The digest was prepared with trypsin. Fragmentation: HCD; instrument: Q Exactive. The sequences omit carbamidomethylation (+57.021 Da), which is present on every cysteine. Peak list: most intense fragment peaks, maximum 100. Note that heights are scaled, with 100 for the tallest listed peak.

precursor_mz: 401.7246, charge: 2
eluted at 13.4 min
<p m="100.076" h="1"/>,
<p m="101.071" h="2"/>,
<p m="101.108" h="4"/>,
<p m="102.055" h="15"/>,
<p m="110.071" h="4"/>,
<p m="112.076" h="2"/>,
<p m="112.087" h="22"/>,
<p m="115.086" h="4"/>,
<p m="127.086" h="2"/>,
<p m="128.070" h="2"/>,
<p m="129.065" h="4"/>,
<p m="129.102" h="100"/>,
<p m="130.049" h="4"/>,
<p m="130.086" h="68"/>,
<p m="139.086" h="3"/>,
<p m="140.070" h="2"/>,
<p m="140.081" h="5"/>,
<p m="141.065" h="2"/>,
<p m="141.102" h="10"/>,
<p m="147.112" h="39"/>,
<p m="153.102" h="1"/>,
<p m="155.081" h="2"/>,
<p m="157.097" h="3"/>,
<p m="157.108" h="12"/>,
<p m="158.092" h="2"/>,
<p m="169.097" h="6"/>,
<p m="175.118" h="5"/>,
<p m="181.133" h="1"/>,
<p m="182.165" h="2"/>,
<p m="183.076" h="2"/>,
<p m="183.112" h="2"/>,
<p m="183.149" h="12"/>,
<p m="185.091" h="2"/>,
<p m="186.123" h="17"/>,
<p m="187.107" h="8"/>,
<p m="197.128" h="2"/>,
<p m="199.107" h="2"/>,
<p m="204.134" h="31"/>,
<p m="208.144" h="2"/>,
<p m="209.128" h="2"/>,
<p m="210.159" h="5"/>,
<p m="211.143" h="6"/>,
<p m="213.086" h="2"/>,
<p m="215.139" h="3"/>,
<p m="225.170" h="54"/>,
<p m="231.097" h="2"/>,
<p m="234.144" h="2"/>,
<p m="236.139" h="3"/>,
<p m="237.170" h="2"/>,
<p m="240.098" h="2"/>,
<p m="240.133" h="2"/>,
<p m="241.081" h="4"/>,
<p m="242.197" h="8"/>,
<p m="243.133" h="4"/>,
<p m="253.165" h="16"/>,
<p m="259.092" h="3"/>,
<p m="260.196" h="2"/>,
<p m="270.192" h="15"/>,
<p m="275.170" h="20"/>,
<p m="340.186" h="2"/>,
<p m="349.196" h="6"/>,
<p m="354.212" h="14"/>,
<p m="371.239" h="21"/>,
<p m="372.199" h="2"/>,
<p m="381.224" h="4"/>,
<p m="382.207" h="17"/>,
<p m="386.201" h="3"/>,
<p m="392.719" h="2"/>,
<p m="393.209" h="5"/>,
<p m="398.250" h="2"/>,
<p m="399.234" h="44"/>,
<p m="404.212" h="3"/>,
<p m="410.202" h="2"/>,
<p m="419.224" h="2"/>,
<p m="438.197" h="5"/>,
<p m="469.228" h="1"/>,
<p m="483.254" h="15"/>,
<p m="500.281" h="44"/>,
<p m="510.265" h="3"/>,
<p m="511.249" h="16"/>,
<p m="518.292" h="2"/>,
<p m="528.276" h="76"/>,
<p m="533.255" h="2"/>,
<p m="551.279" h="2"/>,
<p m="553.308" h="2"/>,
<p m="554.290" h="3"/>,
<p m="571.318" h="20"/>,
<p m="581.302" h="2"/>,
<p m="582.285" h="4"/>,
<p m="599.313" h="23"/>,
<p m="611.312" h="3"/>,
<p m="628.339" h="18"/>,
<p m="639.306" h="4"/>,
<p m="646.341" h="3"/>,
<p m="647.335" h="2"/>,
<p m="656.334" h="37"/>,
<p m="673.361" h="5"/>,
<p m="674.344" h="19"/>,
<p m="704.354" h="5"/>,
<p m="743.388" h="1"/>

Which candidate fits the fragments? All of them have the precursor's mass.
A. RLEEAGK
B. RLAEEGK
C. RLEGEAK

It is A, RLEEAGK.

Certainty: 0.99
Annotation:
- 147.11: y1+
- 204.13: y2+
- 275.17: y3+
- 404.21: y4+
- 533.26: y5+
- 646.34: y6+
- 270.19: b2+
- 399.23: b3+
- 528.28: b4+
- 599.31: b5+
- 656.33: b6+
- 129.10: y1-H2O+
- 130.09: y1-NH3+
- 186.12: y2-H2O+
- 187.11: y2-NH3+
- 386.20: y4-H2O+
- 253.17: b2-NH3+
- 381.22: b3-H2O+
- 382.21: b3-NH3+
- 510.27: b4-H2O+
- 511.25: b4-NH3+
- 581.30: b5-H2O+
- 582.29: b5-NH3+
- 639.31: b6-NH3+
- 242.20: a2+
- 371.24: a3+
- 500.28: a4+
- 571.32: a5+
- 628.34: a6+
- 392.72: parent-H2O++
- 393.21: parent-NH3++
- 101.07: internal AG-CO
- 129.07: internal AG
- 215.14: internal LE-CO
- 231.10: internal EE-CO
- 241.08: internal EE-H2O
- 243.13: internal LE
- 259.09: internal EE
- 101.11: imm. K
- 102.06: imm. E
- 112.09: imm. R-NH3